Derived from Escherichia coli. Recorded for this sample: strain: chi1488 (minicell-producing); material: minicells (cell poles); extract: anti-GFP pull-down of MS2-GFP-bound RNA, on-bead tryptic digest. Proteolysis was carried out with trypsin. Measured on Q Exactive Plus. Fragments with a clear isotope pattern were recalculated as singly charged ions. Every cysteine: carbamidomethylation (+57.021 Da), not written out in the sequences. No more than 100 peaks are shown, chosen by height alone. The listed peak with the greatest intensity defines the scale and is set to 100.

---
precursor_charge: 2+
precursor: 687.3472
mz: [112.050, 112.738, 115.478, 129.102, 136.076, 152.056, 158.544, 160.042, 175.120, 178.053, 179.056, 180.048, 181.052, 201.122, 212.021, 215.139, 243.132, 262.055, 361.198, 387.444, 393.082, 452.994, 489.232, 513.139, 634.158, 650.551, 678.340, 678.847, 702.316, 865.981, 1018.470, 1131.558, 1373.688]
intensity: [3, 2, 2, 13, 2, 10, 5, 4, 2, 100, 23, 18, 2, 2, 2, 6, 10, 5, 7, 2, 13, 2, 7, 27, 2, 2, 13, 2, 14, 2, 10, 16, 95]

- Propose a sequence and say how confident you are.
  1. ELLGMKPDEWR | 0.99

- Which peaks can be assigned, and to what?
  y1 = 175.120, a2 = 215.139, b2 = 243.132, y2 = 361.198, parent-H2O^2 = 678.340, parent-H2O^2 M+1 = 678.847, y5 = 702.316, y8 = 1018.470, y9 = 1131.558, parent = 1373.688

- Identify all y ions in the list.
  y1, y2, y5, y8 and y9.

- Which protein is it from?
  Oligopeptide transport ATP-binding protein OppF (oppF, P77737), residues 87 to 97.